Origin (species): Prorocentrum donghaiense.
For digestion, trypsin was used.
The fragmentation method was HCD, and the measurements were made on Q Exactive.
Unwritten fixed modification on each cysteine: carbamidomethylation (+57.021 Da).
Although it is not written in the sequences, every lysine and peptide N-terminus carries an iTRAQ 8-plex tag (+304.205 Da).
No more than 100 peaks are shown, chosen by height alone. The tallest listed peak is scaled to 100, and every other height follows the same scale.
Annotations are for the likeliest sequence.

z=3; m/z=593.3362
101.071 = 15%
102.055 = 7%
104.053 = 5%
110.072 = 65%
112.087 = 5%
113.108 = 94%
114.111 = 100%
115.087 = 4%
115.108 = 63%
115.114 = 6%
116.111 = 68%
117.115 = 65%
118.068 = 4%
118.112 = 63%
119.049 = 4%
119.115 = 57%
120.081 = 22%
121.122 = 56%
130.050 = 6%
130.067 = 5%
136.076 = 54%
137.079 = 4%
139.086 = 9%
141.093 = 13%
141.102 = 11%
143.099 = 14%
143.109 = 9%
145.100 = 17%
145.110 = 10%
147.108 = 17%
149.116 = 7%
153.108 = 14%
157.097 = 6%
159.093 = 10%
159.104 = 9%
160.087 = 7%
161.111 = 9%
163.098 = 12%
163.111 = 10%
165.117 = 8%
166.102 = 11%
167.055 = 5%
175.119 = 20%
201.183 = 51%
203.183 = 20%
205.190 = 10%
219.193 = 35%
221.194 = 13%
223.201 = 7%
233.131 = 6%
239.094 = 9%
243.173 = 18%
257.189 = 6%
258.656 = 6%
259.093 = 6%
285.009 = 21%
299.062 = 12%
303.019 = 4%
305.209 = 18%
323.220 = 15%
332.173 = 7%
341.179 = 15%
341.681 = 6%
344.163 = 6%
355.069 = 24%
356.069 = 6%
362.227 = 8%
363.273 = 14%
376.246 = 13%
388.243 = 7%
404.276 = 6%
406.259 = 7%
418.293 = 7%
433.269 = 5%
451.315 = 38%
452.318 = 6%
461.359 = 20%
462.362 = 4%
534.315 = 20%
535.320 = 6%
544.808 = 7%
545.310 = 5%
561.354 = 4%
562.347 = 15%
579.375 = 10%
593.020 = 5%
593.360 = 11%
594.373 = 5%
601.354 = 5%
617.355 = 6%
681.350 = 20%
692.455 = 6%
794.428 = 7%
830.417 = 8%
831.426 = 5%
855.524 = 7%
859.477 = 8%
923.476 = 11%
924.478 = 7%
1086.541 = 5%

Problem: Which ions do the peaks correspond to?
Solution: 101.071 imm Q; 102.055 imm E; 104.053 imm M; 113.108 reporter ion; 114.111 reporter ion; 115.108 reporter ion; 115.114 reporter ion; 116.111 reporter ion; 117.115 reporter ion; 118.112 reporter ion; 119.115 reporter ion; 121.122 reporter ion; 136.076 imm Y; 137.079 imm Y M+1; 305.209 intact tag; 406.259 b1; 451.315 y1; 452.318 y1 M+1; 534.315 b2; 535.320 b2 M+1; 562.347 y2-NH3; 579.375 y2; 617.355 b3-CH4SO; 681.350 b3; 692.455 y3; 794.428 b4; 855.524 y4; 859.477 b5-CH4SO; 923.476 b5; 924.478 b5 M+1; 1086.541 b6

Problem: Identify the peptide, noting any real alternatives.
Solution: TQM(ox)LEYLQK
Confidence: 0.99
Lower-ranked matches: none